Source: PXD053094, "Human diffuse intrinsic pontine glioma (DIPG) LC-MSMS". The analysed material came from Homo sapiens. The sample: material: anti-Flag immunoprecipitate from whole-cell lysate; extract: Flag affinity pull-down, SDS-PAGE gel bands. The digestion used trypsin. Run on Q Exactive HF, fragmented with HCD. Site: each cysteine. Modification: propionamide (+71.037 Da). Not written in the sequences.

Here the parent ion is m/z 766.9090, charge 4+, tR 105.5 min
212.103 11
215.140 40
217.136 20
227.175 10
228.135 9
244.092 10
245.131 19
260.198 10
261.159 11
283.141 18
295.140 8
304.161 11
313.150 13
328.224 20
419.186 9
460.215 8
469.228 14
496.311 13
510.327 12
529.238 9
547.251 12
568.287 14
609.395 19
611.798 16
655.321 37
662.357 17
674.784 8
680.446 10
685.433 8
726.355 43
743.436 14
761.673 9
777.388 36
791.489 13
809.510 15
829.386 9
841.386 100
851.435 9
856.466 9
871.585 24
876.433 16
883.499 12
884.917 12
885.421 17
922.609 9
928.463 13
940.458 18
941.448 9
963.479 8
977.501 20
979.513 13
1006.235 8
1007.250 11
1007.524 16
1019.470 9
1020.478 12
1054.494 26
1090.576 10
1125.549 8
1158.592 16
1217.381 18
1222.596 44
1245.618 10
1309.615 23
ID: none found
Neutral mass: 3063.607 Da